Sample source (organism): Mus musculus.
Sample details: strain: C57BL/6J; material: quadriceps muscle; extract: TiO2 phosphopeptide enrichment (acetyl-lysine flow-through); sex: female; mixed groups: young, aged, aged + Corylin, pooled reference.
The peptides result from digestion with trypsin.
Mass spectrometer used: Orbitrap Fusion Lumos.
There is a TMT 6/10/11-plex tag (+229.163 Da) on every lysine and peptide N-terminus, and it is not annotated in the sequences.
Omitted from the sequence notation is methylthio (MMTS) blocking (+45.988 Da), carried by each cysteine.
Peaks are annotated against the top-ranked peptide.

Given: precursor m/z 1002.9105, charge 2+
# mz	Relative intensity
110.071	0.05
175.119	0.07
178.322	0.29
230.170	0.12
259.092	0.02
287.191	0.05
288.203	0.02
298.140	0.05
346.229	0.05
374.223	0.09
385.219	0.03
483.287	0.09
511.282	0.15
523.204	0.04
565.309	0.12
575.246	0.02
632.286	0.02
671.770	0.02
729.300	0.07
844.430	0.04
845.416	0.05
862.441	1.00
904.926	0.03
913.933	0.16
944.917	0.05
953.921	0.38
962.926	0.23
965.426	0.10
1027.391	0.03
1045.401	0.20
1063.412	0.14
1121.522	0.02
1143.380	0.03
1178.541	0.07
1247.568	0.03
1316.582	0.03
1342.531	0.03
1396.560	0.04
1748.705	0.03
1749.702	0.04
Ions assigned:
ion	m/z
y1	175.119
y2	288.203
y4	565.309
y7	862.441
y10	1121.522
y11	1178.541
b1	287.191
b2	374.223
b3	511.282
b9	1143.380
y3-NH3	385.219
y7-H2O	844.430
y7-NH3	845.416
y12-H3PO4	1247.568
y13-H3PO4	1396.560
b5-H3PO4	729.300
b9-H3PO4	1045.401
b9-H3PO4++	523.204
b12-H3PO4	1342.531
b12-H3PO4++	671.770
a2	346.229
a3	483.287
p-H3PO4++	953.921
internal PAE	298.140
internal PAEYN	575.246
imm. H	110.071
cleaved tag	230.170
Proposed peptide: GSHCS(+79.97)GSGDPAEYNLR - almost certain
Modifications: phosphorylation on S5 | Mass error: -0.3 ppm | Explained intensity: 72% | Observed mass: 2003.806 Da